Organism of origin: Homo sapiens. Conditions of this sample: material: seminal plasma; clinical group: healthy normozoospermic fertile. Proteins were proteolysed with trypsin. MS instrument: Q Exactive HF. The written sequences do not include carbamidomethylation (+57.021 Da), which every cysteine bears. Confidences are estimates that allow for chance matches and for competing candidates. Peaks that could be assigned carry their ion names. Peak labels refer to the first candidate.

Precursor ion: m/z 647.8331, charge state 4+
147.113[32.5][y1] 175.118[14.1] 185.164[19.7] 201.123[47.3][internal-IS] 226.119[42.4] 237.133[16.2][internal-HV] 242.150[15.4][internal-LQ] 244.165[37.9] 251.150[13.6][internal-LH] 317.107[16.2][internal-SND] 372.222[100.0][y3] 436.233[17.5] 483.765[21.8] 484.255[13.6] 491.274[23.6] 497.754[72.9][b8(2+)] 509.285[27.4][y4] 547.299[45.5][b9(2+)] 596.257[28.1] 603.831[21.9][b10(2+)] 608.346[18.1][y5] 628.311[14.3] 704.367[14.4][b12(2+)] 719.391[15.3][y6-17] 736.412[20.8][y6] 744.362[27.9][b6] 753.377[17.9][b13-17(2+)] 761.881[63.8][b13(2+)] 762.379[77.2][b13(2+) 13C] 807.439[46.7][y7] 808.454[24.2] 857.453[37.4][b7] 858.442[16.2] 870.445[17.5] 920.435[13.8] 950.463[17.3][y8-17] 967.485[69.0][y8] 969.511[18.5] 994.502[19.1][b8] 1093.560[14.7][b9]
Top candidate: KLQCVDLHVISNDVCAQVHPQK
Match confidence: 99%
Modified residues: only the fixed ones
Molecular formula: C110H182N34O34S2
Calculated mass: 2587.2999 Da
Bonds covered: 14 of 21
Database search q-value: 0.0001
Source protein: Prostate-specific antigen (KLK3, P07288)
Species: Homo sapiens